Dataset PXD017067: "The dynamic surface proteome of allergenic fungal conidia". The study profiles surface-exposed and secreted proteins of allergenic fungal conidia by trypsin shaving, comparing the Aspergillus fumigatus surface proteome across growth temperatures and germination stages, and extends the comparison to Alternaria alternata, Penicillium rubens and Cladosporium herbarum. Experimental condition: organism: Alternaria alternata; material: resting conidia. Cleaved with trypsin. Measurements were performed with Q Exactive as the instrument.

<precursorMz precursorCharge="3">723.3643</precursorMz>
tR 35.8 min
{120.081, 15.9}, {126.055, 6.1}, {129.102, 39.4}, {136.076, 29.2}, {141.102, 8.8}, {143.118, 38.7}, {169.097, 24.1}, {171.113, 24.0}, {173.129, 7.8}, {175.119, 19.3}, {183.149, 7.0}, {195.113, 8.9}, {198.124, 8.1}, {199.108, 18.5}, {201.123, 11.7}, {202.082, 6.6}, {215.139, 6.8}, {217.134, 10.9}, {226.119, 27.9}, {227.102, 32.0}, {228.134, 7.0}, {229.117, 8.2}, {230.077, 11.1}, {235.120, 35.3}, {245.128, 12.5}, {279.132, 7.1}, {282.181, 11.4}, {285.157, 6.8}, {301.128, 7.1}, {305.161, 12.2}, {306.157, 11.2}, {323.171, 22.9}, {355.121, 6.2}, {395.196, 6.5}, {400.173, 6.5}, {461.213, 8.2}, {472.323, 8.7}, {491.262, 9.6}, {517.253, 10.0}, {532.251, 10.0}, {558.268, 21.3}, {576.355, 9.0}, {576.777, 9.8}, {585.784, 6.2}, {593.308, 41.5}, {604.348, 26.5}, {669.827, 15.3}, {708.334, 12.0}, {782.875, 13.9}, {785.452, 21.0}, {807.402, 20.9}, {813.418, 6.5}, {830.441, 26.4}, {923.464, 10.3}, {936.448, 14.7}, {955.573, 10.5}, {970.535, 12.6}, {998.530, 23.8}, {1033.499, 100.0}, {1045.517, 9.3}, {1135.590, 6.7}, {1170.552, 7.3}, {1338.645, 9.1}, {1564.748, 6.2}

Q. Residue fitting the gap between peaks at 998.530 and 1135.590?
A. The observed gap, 137.060, agrees with the residue mass of histidine (H), 137.059.

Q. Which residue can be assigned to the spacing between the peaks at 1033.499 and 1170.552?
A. Gap: 137.053 | Match: histidine (H) | Residue mass: 137.059

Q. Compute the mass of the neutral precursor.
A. (m/z − 1.00728) × 3 = 2167.071 Da.

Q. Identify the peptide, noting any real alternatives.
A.
1. PPQPALPEPAHPEVDSMLSR (prob. 0.99)

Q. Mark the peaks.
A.
- 175.119: y1 +R
- 593.308: y5
- 708.334: y6 +D
- 807.402: y7 +V
- 936.448: y8 +E
- 1033.499: y9 +P
- 517.253: y9++
- 1170.552: y10 +H
- 585.784: y10++
- 1338.645: y12 +PA
- 669.827: y12++
- 1564.748: y14 +PE
- 782.875: y14++
- 923.464: y17++ +PAL
- 195.113: b2 +PP
- 323.171: b3 +Q
- 491.262: b5 +PA
- 604.348: b6 +L
- 830.441: b8 +PE
- 998.530: b10 +PA
- 1135.590: b11 +H
- 245.128: y2-NH3
- 395.196: y7-H2O++
- 576.777: y10-H2O++
- 305.161: b3-H2O
- 813.418: b8-NH3
- 576.355: a6
- 970.535: a10
- 141.102: internal PA-CO
- 169.097: internal PA
- 173.129: internal LS-CO
- 198.124: internal PQ-CO
- 199.108: internal PE-CO
- 201.123: internal LS
- 226.119: internal PQ
- 227.102: internal PE
- 229.117: internal EV
- 235.120: internal HP
- 282.181: internal PAL
- 306.157: internal PAH
- 532.251: internal PEPAH

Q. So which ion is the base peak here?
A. m/z 1033.499, ion y9, the last 9 residues (PEVDSMLSR), charge 1+.

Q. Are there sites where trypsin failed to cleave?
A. No missed sites.